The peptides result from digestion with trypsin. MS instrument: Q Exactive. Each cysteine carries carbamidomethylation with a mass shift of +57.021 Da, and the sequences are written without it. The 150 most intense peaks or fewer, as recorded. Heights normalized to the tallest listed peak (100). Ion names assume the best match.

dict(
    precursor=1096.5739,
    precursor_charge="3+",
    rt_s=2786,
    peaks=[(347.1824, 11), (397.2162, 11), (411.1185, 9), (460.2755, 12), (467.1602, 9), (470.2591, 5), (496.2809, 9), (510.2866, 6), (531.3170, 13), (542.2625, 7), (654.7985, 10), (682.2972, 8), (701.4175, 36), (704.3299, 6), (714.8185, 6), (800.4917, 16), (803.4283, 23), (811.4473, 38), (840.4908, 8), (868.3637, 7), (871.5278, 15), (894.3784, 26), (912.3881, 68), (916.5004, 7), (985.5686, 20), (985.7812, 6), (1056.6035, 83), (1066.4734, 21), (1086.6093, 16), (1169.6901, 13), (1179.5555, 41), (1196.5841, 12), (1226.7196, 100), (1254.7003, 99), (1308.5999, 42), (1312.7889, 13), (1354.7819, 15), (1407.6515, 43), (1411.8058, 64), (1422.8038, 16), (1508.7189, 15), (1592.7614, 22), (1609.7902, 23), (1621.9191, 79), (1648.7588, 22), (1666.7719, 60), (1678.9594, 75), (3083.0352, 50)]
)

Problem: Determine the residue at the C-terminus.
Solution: That is lysine (K).

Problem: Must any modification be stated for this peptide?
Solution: Nope.

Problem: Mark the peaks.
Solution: y4 = 460.2755; internal PGIEV = 496.2809; y5 = 531.3170; b12^2 = 654.7985; b6 = 682.2972; y7 = 701.4175; b13^2 = 704.3299; y8 = 800.4917; y9 = 871.5278; b8-18 = 894.3784; b8 = 912.3881; y10 = 985.5686; y11 = 1056.6035; b10 = 1066.4734; y12 = 1169.6901; b11 = 1179.5555; y13 = 1226.7196; b12 = 1308.5999; y14 = 1354.7819; b13 = 1407.6515; y15 = 1411.8058; b14 = 1508.7189; y17 = 1621.9191; b16-18 = 1648.7588; b16 = 1666.7719; y18 = 1678.9594

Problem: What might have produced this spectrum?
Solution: GHPENFETPGIEVTTGPLGQGIANAVGLALAEK
Conf.: 99%
Other contenders: none in contention